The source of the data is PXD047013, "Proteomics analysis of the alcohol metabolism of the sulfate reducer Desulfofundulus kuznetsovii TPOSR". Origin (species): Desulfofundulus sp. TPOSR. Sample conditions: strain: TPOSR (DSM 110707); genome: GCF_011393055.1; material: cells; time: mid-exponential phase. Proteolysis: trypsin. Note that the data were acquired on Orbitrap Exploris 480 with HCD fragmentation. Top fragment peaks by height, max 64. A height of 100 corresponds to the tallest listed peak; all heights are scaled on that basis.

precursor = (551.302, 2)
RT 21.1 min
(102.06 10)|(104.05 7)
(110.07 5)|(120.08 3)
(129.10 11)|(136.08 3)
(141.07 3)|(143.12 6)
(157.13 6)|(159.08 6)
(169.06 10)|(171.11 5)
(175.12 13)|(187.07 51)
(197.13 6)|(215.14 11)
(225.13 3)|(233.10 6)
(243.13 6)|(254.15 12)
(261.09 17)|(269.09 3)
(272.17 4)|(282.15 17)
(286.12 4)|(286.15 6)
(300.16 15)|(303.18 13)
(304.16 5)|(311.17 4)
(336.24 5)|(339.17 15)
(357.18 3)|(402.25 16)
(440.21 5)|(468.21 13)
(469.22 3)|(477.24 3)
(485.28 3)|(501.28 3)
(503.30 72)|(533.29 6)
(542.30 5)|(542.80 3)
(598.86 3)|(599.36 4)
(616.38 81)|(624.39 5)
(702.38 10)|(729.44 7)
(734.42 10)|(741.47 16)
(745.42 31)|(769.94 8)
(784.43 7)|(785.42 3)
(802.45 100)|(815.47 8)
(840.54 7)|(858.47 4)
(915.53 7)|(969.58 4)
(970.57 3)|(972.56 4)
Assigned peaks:
ion	m/z
y1	175.12
y2	303.18
y3	402.25
y4	503.30
y5	616.38
y6	745.42
y7	802.45
y8	915.53
y9	972.56
b2	187.07
b3	300.16
b4	357.18
y2-NH3	286.15
y5-NH3	599.36
y7-H2O	784.43
y7-NH3	785.42
b2-H2O	169.06
b3-H2O	282.15
b4-H2O	339.17
b5-H2O	468.21
a1	102.06
a2	159.08
a3	272.17
parent-H2O^2	542.30
internal-GL-CO	143.12
internal-GL	171.11
internal-IT-H2O	197.13
internal-IT	215.14
internal-EI-H2O	225.13
internal-EI	243.13
Potential peptides:
#1 EGLGEITVQR, probability 0.99
Modifications: none | Molecular formula: C46H80N14O17 | Theoretical neutral mass: 1100.5826 Da | Intensity explained: 73% | Bond coverage: 9 of 9 | Protein match: CTP synthase (pyrG, A0A1M6KBS1) | Position in protein: 255-264